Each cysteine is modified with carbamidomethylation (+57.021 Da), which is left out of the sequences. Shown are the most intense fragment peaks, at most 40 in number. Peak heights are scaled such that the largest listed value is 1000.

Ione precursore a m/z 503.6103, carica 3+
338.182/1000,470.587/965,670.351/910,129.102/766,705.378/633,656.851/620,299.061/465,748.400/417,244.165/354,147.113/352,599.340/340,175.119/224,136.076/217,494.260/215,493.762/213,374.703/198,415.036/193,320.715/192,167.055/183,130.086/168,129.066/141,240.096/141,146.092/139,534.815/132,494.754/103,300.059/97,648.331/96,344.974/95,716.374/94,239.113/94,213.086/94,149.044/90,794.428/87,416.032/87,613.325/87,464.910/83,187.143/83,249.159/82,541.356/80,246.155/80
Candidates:
1) VPDENGKEVPLRR, secure, 99%
Error: -1.1 ppm
Explained intensity: 31%
Neutral mass: 1507.809 Da
Order not shown by the fragments: N5-E8, P10-R12
Interpreted peaks:
338.182/1000 <unknown>,470.587/965 <y12^3>,670.351/910 <unknown>,129.102/766 <unknown>,705.378/633 <y12^2>,656.851/620 <y11^2>,299.061/465 <unknown>,748.400/417 <unknown>,244.165/354 <unknown>,147.113/352 <unknown>,599.340/340 <y10^2>,175.119/224 <y1>,136.076/217 <unknown>,494.260/215 <unknown>,493.762/213 <unknown>,374.703/198 <unknown>,415.036/193 <unknown>,320.715/192 <y5^2>,167.055/183 <unknown>,130.086/168 <unknown>,129.066/141 <unknown>,240.096/141 <unknown>,146.092/139 <unknown>,534.815/132 <y9^2>,494.754/103 <unknown>,300.059/97 <unknown>,648.331/96 <y11-NH3^2>,344.974/95 <unknown>,716.374/94 <unknown>,239.113/94 <unknown>,213.086/94 <unknown>,149.044/90 <unknown>,794.428/87 <unknown>,416.032/87 <unknown>,613.325/87 <unknown>,464.910/83 <unknown>,187.143/83 <unknown>,249.159/82 <unknown>,541.356/80 <y4>,246.155/80 <unknown>

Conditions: Sample source (organism): Nasonia vitripennis. The sample was digested using trypsin. Data were collected on Q Exactive HF.